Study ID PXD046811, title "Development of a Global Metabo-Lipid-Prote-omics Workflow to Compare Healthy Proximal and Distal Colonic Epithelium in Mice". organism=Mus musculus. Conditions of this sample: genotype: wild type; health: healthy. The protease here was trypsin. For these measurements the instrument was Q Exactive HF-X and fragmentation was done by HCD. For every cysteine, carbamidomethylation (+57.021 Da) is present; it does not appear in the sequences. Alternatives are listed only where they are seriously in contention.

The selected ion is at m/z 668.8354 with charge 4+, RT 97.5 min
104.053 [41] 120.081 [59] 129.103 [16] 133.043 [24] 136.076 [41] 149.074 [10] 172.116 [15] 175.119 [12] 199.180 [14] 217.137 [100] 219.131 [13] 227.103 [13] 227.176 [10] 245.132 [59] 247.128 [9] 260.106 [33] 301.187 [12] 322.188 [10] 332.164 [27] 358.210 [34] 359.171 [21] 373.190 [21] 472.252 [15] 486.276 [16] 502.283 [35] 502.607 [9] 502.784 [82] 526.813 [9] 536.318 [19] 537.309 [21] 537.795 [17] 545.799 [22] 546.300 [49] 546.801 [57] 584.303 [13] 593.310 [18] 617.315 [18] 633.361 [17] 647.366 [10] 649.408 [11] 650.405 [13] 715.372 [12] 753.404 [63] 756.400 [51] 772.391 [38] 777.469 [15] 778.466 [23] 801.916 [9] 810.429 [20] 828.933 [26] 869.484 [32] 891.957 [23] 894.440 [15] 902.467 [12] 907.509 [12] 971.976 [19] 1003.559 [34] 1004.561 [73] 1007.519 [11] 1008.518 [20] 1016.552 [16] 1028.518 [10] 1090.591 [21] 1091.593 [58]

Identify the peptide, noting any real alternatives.
MQLIMLCYNPDFEKQKPEFLK [0.99]

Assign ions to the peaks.
imm. M (104.053), imm. F (120.081), y1-H2O (129.103), imm. C(cam) (133.043), imm. Y (136.076), b2 (260.106), b3 (373.190), b4 (486.276), y12+++ (502.607), b5 (617.315), y5 (633.361), y10++ (647.366), y12++ (753.404), y13-NH3++ (801.916), y13++ (810.429), y14++ (891.957), y15++ (971.976), y16++ (1028.518)

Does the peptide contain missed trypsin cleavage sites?
Total missed: 1 (after K14).

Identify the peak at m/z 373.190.
m/z 373.190 is identified as b3, representing the first 3 residues (MQL), charge 1+.